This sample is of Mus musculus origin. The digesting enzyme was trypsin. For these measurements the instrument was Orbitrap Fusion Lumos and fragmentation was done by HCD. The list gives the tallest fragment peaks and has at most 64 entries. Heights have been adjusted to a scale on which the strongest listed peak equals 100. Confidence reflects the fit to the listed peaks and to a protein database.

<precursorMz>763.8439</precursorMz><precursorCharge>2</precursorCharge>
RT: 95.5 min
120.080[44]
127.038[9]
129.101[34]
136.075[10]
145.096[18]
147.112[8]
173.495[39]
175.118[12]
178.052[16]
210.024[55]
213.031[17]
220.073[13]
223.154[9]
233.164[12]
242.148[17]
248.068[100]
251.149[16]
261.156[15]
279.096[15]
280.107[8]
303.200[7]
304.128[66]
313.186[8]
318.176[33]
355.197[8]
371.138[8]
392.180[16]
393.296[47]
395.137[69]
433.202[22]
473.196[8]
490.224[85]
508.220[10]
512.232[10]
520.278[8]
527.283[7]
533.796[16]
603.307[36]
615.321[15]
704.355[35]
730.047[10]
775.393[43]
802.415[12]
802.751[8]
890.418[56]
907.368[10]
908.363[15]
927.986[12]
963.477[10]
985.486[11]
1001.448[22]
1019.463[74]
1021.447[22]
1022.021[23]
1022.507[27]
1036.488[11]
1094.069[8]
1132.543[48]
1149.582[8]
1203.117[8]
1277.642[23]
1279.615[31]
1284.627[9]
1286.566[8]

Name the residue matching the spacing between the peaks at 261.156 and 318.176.
gap=57.020; residue=glycine (G); residue mass=57.021

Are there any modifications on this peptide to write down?
Yes, it is modified: carbamidomethylation on C2 and deamidation on N11.

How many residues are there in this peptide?
A total of 14 residues.

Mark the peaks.
147.112 -> y(1); 261.156 -> y(2); 318.176 -> y(3); 433.202 -> y(4); 490.224 -> y(5); 603.307 -> y(6); 704.355 -> y(7); 775.393 -> y(8); 890.418 -> y(9); 1019.463 -> y(10); 1132.543 -> y(11); 1279.615 -> y(12); 248.068 -> b(2); 395.137 -> b(3); 508.220 -> b(4); 129.101 -> y(1)-H2O; 473.196 -> y(5)-NH3; 1001.448 -> y(10)-H2O; 220.073 -> a(2); 120.080 -> imm. F

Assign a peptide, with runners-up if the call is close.
SC(cam)FLEDATIGN(deam)GNK (secure)

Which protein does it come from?
Z-DNA-binding protein 1 (Zbp1, Q9QY24), residues 311 to 324.

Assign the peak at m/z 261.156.
m/z 261.156 is labelled y(2), which refers to the last 2 residues (NK), charge 1+.